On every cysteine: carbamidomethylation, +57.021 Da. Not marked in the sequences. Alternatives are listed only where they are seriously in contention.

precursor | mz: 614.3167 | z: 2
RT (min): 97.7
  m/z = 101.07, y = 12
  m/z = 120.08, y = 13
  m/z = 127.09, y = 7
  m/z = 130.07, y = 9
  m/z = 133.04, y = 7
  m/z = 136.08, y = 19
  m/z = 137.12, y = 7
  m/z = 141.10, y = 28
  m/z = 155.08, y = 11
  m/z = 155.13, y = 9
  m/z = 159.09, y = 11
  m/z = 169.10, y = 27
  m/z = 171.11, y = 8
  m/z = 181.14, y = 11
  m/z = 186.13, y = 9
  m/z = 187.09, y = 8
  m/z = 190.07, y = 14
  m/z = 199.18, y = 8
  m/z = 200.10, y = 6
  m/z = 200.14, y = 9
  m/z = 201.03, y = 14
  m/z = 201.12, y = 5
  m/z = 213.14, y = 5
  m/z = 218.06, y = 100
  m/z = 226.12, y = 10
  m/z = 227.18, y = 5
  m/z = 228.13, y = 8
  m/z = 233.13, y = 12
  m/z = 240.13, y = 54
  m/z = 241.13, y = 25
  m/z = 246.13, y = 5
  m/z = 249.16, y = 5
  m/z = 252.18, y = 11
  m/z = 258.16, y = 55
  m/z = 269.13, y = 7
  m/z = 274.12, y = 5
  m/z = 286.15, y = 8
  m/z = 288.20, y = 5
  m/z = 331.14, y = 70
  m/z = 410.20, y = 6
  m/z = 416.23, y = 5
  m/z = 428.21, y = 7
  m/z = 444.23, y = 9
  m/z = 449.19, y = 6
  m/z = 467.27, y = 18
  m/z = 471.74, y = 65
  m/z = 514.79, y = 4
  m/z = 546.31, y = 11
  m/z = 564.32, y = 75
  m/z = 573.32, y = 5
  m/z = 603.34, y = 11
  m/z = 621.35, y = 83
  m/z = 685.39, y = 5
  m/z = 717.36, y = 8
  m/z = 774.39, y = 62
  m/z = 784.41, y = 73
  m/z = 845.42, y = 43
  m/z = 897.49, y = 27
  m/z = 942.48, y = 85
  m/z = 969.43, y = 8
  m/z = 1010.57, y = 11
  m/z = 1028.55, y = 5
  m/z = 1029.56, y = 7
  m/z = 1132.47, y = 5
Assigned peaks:
155.13  y1 +K(+8.01)
467.27  y5
564.32  y6 +P
621.35  y7 +G
784.41  y8 +Y
897.49  y9 +L
1010.57  y10 +L
218.06  b2 +GC
331.14  b3 +L
444.23  b4 +L
137.12  y1-18
546.31  y6-18
603.34  y7-18
190.07  a2
416.23  a4
127.09  GP-28 internal
155.08  GP internal
199.18  LL-28 internal
227.18  LL internal
246.13  CL-28 internal
274.12  CL internal
410.20  PPGTG internal
133.04  imm C(cam)
136.08  imm Y
Candidates:
- GCLLYGPPGTGK(+8.01) | 99%
Elemental formula: C48[13C]6H86N12[15N]2O16S
Error: -1.7 ppm
Intensity explained: 46%
Bonds covered: 7 of 11
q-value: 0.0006
From protein: 26S proteasome regulatory subunit 10B (PSMC6, P62333)
Location: 169-180
Taxon: Homo sapiens
Measured neutral mass: 1226.619 Da
Order not fixed by the main ion series: G1-C2, P8-G11

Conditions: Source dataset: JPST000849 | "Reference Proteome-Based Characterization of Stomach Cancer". Organism: Homo sapiens. Quantitative proteomic characterization of stomach (gastric) cancer cell lines using a SILAC-labelled reference proteome as an internal standard. Several gastric cancer cell lines (SNU-1, SNU-5, SNU-16, MKN-45, MKN-74) were analysed with replicates and peptide fractionation. Experimental condition: strain: SNU-5; material: cells; health: stomach cancer; fraction: fraction 7. Enzymatic digestion was performed using trypsin. Peptides were fragmented with HCD and the spectra were recorded on Q Exactive.